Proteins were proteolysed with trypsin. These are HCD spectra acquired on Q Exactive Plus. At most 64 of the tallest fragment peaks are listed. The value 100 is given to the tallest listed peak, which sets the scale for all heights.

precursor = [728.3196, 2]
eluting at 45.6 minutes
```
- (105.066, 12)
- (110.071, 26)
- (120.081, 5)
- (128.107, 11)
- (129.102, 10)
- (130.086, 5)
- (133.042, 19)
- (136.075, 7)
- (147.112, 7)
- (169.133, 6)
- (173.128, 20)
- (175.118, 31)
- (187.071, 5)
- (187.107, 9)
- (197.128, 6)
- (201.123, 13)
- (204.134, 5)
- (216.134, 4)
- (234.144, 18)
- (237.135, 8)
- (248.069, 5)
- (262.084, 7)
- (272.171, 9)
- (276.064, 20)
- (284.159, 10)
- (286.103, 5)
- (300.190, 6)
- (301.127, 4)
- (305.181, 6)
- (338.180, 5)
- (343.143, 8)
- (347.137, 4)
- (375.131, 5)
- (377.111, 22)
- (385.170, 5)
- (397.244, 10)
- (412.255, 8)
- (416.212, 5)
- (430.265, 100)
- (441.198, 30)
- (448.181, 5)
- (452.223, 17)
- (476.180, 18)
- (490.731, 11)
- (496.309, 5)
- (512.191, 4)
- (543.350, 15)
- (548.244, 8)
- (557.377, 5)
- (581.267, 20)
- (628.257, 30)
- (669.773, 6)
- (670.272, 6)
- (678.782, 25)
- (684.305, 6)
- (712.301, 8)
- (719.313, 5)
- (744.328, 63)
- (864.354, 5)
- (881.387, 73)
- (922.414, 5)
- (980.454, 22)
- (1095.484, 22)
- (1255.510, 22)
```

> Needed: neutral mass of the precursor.
That works out to 1454.625 Da: (m/z − 1.00728) × 2.

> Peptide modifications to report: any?
Yes, the peptide has carbamidomethylation on C3.

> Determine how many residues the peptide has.
Peptide length = 11 residues.

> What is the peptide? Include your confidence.
VTC(+57.02)DVHYENYR
ID confidence: 0.99

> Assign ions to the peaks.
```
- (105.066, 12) n/a
- (110.071, 26) H immonium
- (120.081, 5) n/a
- (128.107, 11) n/a
- (129.102, 10) n/a
- (130.086, 5) n/a
- (133.042, 19) C(cam) immonium
- (136.075, 7) Y immonium
- (147.112, 7) n/a
- (169.133, 6) n/a
- (173.128, 20) a2
- (175.118, 31) y1
- (187.071, 5) n/a
- (187.107, 9) n/a
- (197.128, 6) n/a
- (201.123, 13) b2
- (204.134, 5) n/a
- (216.134, 4) n/a
- (234.144, 18) n/a
- (237.135, 8) int VH
- (248.069, 5) int C(+57.02)D-28
- (262.084, 7) int TC(+57.02)
- (272.171, 9) n/a
- (276.064, 20) int C(+57.02)D
- (284.159, 10) n/a
- (286.103, 5) n/a
- (300.190, 6) n/a
- (301.127, 4) int HY
- (305.181, 6) n/a
- (338.180, 5) y2
- (343.143, 8) b3-18
- (347.137, 4) n/a
- (375.131, 5) int C(+57.02)DV
- (377.111, 22) int TC(+57.02)D
- (385.170, 5) n/a
- (397.244, 10) n/a
- (412.255, 8) n/a
- (416.212, 5) n/a
- (430.265, 100) n/a
- (441.198, 30) y6(2+)
- (448.181, 5) a4
- (452.223, 17) y3
- (476.180, 18) b4
- (490.731, 11) y7(2+)
- (496.309, 5) n/a
- (512.191, 4) int C(+57.02)DVH
- (543.350, 15) n/a
- (548.244, 8) y8(2+)
- (557.377, 5) n/a
- (581.267, 20) y4
- (628.257, 30) y9(2+)
- (669.773, 6) y10-18(2+)
- (670.272, 6) y10-17(2+)
- (678.782, 25) y10(2+)
- (684.305, 6) a6
- (712.301, 8) b6
- (719.313, 5) p-18(2+)
- (744.328, 63) y5
- (864.354, 5) y6-17
- (881.387, 73) y6
- (922.414, 5) n/a
- (980.454, 22) y7
- (1095.484, 22) y8
- (1255.510, 22) y9
```

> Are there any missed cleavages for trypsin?
No missed sites.